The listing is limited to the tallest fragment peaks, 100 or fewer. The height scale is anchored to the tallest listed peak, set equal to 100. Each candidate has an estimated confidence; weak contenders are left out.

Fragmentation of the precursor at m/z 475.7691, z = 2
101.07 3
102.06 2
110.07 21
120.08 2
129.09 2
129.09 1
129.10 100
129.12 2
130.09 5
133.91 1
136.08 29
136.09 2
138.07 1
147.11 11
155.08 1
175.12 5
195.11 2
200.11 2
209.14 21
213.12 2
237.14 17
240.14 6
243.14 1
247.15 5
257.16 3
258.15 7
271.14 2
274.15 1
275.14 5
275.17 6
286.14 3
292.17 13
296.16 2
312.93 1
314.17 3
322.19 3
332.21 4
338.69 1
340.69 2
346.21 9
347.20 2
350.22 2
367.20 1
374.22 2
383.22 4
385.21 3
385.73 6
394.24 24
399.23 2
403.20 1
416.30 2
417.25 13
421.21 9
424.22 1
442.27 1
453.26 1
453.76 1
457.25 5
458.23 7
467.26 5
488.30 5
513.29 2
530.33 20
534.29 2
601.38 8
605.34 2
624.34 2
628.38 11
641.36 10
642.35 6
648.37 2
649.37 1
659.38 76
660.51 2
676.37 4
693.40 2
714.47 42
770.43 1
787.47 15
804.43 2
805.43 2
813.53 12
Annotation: y1 +K (147.11), y2 +Q (275.17), y3 +A (346.21), y4 +A (417.25), y5 +L (530.33), y6 +E (659.38), y7 +K (787.47), y7^2+ (394.24), b2 +YK (292.17), b3 +E (421.21), b5 +LA (605.34), b6 +A (676.37), b6^2+ (338.69), b7 +Q (804.43), y1-18 (129.10), y1-17 (130.09), y2-18 (257.16), y2-17 (258.15), y6-18 (641.36), y6-17 (642.35), y7-17^2+ (385.73), b2-17 (275.14), b3-18 (403.20), a6 (648.37), precursor-17^2+ (467.26), int AQ (200.11), int EL (243.14), int AAQ (271.14), int ELA-18 (296.16), int ELA (314.17), int KELA (442.27), imm Q (101.07), imm E (102.06), imm Y (136.08)
Proposed sequence: YKELAAQK 0.90
Modifications: none
Theoretical neutral mass: 949.5233 Da
Matched intensity: 64%
Bond coverage: 7 of 7
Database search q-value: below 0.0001
Order taken from the database: none
Probably co-isolated: HVLLAGGKR (2+), giving y1 (175.12), b2 (237.14), b3 (350.22), y5 (488.30), y6 (601.38), y7 (714.47), y8 (813.53)

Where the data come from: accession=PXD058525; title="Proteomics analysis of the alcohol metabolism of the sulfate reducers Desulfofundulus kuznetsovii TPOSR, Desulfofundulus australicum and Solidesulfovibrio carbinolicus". Sample details: material: cells; genotype: wild type; treatment: electron donor: methanol; dose: 20 mM; medium: sulfate basal medium with cobalt and vitamin B12; time: mid-exponential phase. Proteins were digested with trypsin. Fragmentation was carried out by HCD, with Orbitrap Exploris 480 as the instrument.